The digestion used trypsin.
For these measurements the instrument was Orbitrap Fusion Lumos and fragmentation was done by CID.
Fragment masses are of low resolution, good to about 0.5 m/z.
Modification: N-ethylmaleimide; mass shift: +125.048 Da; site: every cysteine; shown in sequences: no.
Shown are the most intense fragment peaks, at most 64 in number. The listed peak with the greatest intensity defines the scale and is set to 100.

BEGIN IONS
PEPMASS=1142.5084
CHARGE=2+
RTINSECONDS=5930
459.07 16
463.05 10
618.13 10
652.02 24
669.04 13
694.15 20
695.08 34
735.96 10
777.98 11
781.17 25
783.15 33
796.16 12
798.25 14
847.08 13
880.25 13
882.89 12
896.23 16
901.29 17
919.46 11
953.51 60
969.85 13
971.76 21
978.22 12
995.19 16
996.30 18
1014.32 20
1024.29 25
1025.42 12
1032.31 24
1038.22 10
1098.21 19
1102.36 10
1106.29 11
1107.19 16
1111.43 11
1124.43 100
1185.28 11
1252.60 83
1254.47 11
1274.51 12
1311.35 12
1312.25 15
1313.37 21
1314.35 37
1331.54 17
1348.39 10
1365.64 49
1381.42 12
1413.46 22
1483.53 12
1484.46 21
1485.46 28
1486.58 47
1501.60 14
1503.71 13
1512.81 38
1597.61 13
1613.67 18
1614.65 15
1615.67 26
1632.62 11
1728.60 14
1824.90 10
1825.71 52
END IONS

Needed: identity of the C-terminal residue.
Lysine, i.e. K.

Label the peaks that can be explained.
652.02  y(6)
783.15  y(7)
896.23  y(8)
953.51  y(9)
1024.29  y(10)
1252.60  y(12)
1365.64  y(13)
1512.81  y(14)
1613.67  y(15)
1728.60  y(16)
919.46  b(8)
1032.31  b(9)
1331.54  b(12)
1501.60  b(14)
1632.62  b(15)
901.29  b(8)-H2O
1014.32  b(9)-H2O
1313.37  b(12)-H2O
1483.53  b(14)-H2O
1484.46  b(14)-NH3
1615.67  b(15)-NH3
1025.42  y(10) M+1

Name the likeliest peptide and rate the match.
SGFTYDTFINNAGLMSTDSDK
Assignment confidence: almost certain